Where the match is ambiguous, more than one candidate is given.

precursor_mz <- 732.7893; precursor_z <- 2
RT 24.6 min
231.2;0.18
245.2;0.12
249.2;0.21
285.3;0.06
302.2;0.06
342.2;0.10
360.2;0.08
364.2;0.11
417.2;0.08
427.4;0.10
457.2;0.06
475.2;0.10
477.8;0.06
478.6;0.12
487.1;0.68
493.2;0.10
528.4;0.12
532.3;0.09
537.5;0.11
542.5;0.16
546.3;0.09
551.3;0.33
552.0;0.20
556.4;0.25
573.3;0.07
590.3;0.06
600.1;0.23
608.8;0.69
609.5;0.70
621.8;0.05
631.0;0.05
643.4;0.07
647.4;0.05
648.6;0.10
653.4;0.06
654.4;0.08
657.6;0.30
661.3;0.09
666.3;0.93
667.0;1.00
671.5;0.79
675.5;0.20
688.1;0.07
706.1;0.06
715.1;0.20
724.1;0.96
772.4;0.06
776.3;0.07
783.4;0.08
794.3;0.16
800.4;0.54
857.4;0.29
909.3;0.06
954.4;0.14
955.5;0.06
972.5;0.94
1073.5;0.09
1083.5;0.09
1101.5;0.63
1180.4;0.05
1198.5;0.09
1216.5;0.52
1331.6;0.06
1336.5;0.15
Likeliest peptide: KRAAEDEGDEDDD
Conf.: 0.99
Lower-ranked matches: n/a
Formula: C55H85N17O30
Error: -0.5 ppm
Share of listed intensity explained: 68%
Backbone bonds with an ion: 11 of 12
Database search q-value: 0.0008
Source protein: Acidic leucine-rich nuclear phosphoprotein 32 family member (ANP32E, A0A6J0U6F7)
Residues: 249-261
Organism: Pogona vitticeps
Precursor neutral mass: 1463.564 Da
Residues whose order the peaks leave open: none
Peak identities:
231.2;0.18 = y2-H2O
245.2;0.12 = unknown
249.2;0.21 = y2
285.3;0.06 = b2
302.2;0.06 = unknown
342.2;0.10 = unknown
360.2;0.08 = unknown
364.2;0.11 = y3
417.2;0.08 = unknown
427.4;0.10 = b4
457.2;0.06 = unknown
475.2;0.10 = y4-H2O
477.8;0.06 = unknown
478.6;0.12 = unknown
487.1;0.68 = b9²⁺
493.2;0.10 = y4
528.4;0.12 = a5
532.3;0.09 = unknown
537.5;0.11 = unknown
542.5;0.16 = unknown
546.3;0.09 = unknown
551.3;0.33 = b10²⁺
552.0;0.20 = unknown
556.4;0.25 = b5
573.3;0.07 = unknown
590.3;0.06 = y5-H2O
600.1;0.23 = unknown
608.8;0.69 = b11²⁺
609.5;0.70 = unknown
621.8;0.05 = unknown
631.0;0.05 = unknown
643.4;0.07 = a6
647.4;0.05 = unknown
648.6;0.10 = unknown
653.4;0.06 = b6-H2O
654.4;0.08 = b6-NH3
657.6;0.30 = unknown
661.3;0.09 = unknown
666.3;0.93 = b12²⁺
667.0;1.00 = unknown
671.5;0.79 = b6
675.5;0.20 = unknown
688.1;0.07 = unknown
706.1;0.06 = unknown
715.1;0.20 = unknown
724.1;0.96 = p-H2O²⁺
772.4;0.06 = a7
776.3;0.07 = y7-H2O
783.4;0.08 = b7-NH3
794.3;0.16 = y7
800.4;0.54 = b7
857.4;0.29 = b8
909.3;0.06 = y8
954.4;0.14 = b9-H2O
955.5;0.06 = unknown
972.5;0.94 = b9
1073.5;0.09 = a10
1083.5;0.09 = b10-H2O
1101.5;0.63 = b10
1180.4;0.05 = y11
1198.5;0.09 = b11-H2O
1216.5;0.52 = b11
1331.6;0.06 = b12
1336.5;0.15 = y12

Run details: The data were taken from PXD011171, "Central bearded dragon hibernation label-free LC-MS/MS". The sample analysed here came from Pogona vitticeps. Proteolysis: trypsin. Which instrument? Orbitrap Fusion Lumos. Expect fragment mass errors of up to 0.5 m/z.